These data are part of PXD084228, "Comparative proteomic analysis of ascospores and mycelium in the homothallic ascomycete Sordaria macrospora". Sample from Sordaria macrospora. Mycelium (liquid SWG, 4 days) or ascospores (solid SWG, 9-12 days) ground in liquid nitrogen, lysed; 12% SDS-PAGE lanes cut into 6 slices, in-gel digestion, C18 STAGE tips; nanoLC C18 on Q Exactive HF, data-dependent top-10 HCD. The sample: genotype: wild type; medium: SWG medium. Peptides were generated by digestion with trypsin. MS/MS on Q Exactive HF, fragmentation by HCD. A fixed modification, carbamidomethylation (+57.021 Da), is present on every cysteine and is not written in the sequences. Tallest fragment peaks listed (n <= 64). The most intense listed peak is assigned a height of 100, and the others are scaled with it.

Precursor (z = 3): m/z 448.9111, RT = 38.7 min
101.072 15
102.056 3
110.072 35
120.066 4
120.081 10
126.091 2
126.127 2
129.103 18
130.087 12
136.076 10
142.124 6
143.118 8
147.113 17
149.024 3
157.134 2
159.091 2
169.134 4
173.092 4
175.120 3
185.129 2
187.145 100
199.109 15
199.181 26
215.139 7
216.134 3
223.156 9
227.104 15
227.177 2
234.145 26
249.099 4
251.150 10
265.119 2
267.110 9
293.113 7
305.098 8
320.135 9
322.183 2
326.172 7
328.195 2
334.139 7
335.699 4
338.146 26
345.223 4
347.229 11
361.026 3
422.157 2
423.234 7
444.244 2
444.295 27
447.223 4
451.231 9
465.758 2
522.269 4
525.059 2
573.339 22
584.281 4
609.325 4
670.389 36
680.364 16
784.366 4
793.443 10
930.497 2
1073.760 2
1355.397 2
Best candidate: TLAEHLAFDLSK (prob. 99%)
Formula: C61H97N15O19; Calculated mass: 1343.7085 Da; Precursor mass error: +2.2 ppm; Share of listed intensity explained: 57%; Protein's organism: Sordaria macrospora; Precursor neutral mass: 1343.711 Da
Fragment annotation:
101.072 15 ?
102.056 3 immonium E
110.072 35 immonium H
120.066 4 ?
120.081 10 immonium F
126.091 2 ?
126.127 2 ?
129.103 18 y_1-H2O
130.087 12 y_1-NH3
136.076 10 ?
142.124 6 ?
143.118 8 ?
147.113 17 y_1
149.024 3 ?
157.134 2 int LA-CO
159.091 2 ?
169.134 4 ?
173.092 4 ?
175.120 3 ?
185.129 2 int LA
187.145 100 a_2
199.109 15 ?
199.181 26 ?
215.139 7 b_2
216.134 3 y_2-H2O
223.156 9 int HL-CO
227.104 15 ?
227.177 2 ?
234.145 26 y_2
249.099 4 int EH-H2O
251.150 10 int HL
265.119 2 ?
267.110 9 int EH
293.113 7 ?
305.098 8 ?
320.135 9 int AEH-H2O
322.183 2 ?
326.172 7 ?
328.195 2 ?
334.139 7 int AFD
335.699 4 ?
338.146 26 int AEH
345.223 4 ?
347.229 11 y_3
361.026 3 ?
422.157 2 ?
423.234 7 ?
444.244 2 y_4-H2O
444.295 27 ?
447.223 4 int LAFD
451.231 9 int LAEH
465.758 2 y_8 2+
522.269 4 ?
525.059 2 ?
573.339 22 ?
584.281 4 ?
609.325 4 y_5
670.389 36 ?
680.364 16 y_6
784.366 4 ?
793.443 10 y_7
930.497 2 y_8
1073.760 2 ?
1355.397 2 ?